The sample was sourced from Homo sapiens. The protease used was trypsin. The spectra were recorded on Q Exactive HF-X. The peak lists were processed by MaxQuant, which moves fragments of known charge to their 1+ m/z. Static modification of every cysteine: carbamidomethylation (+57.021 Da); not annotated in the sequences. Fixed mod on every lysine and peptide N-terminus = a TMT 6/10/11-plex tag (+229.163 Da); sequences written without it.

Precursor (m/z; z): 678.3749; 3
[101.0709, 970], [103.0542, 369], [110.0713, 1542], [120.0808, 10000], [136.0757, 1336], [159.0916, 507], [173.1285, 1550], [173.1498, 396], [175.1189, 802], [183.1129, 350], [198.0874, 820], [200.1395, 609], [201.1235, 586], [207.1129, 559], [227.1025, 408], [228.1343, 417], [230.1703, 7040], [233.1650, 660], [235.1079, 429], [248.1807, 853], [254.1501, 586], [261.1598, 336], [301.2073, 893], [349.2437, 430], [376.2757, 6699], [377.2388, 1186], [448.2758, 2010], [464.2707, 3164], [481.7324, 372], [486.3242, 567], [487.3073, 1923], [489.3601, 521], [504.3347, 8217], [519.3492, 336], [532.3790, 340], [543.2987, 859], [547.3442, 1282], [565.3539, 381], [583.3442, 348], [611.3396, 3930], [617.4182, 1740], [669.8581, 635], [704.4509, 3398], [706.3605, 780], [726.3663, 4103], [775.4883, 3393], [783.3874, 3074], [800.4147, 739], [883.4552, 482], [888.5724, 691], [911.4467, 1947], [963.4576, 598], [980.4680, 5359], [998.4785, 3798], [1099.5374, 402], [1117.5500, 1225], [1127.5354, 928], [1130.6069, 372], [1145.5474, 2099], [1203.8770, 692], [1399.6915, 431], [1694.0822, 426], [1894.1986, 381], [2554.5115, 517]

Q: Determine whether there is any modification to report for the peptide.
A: Yes, it has deamidation on N4.

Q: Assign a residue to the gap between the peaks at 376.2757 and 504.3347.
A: Gap of 128.0590 observed, consistent with residue mass 128.0586 for glutamine (Q).

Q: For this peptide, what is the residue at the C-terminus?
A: Lysine (K)

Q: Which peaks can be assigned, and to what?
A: 376.2757 y1 +K, 504.3347 y2 +Q, 617.4182 y3 +I, 704.4509 y4 +S, 775.4883 y5 +A, 888.5724 y6 +I, 301.2073 b1 +A, 464.2707 b2 +Y, 611.3396 b3 +F, 726.3663 b4 +N[+0.9840], 783.3874 b5 +G, 911.4467 b6 +Q, 998.4785 b7 +S, 1145.5474 b8 +F, 486.3242 y2-18, 487.3073 y2-17, 980.4680 b7-18, 1127.5354 b8-18, 583.3442 a3, 883.4552 a6, 1117.5500 a8, 173.1285 internal SI-28, 183.1129 internal SI-18, 201.1235 internal SI, 207.1129 internal SF-28, 233.1650 internal FI-28, 235.1079 internal SF, 261.1598 internal FI, 101.0709 immonium Q, 120.0808 immonium F, 136.0757 immonium Y, 230.1703 whole tag

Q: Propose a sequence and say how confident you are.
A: AYFN[+0.9840]GQSFIASIQK
Estimated probability: 99%